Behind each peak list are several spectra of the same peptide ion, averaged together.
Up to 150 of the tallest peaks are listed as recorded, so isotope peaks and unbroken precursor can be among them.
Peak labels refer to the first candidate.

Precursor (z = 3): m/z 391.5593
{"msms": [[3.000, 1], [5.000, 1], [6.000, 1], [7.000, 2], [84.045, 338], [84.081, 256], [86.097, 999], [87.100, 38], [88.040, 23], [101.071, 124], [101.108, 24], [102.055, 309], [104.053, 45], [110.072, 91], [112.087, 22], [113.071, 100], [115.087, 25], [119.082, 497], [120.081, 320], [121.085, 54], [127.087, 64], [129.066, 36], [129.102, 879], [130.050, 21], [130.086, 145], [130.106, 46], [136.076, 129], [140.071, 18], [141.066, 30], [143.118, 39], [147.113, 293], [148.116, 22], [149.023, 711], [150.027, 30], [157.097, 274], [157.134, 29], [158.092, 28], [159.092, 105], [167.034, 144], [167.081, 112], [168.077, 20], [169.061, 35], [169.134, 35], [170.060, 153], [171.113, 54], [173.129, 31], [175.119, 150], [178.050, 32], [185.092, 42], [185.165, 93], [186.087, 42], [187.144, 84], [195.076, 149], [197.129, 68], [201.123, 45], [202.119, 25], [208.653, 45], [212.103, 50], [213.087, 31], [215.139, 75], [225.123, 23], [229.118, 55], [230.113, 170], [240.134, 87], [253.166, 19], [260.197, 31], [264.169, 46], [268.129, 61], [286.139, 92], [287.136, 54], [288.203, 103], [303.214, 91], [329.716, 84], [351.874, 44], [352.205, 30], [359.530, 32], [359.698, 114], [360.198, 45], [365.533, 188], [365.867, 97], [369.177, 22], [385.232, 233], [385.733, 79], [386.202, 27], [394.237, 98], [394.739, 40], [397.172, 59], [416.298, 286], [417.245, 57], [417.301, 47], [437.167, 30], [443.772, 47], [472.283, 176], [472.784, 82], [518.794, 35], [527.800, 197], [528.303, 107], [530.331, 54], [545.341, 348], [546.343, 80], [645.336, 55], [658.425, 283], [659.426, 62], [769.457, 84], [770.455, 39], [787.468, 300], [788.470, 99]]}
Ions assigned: 147.113 is y1, 303.214 is y2, 416.298 is y3, 208.653 is y3 2+, 545.341 is y4, 658.425 is y5, 329.716 is y5 2+, 787.468 is y6, 394.237 is y6 2+, 443.772 is y7 2+, 472.283 is y8 2+, 230.113 is b2, 287.136 is b3, 386.202 is b4, 129.102 is y1-H2O, 130.086 is y1-NH3, 264.169 is y4-H2O 2+, 769.457 is y6-H2O, 385.232 is y6-H2O 2+, 527.800 is y9-NH3 2+, 212.103 is b2-H2O, 213.087 is b2-NH3, 369.177 is b4-NH3, 202.119 is a2, 268.129 is internal GVE-H2O, 286.139 is internal GVE, 84.045 is E-H2O immonium, 84.081 is K-NH3 immonium, 86.097 is L/I immonium, 101.071 is Q immonium, 101.108 is K immonium, 102.055 is E immonium, 112.087 is R-NH3 immonium, 87.100 is L/I immonium 13C, 130.106 is y1-H2O 13C, 148.116 is y1 13C, 385.733 is y6-H2O 2+ 13C, 394.739 is y6 2+ 13C, 417.301 is y3 13C, 472.784 is y8 2+ 13C, 528.303 is y9-NH3 2+ 13C, 546.343 is y4 13C, 659.426 is y5 13C, 770.455 is y6-H2O 13C, 788.470 is y6 13C
Candidates:
- TQGVELEIRK [99%]
Modifications: none
Chemical formula: C50H89N15O17
Matched intensity: 57%
Backbone bonds with an ion: 8 of 9
Source protein: Outer membrane lipoprotein SlyB (slyB, P0A905)

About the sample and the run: Sample origin: Escherichia coli. The method of fragmentation was HCD.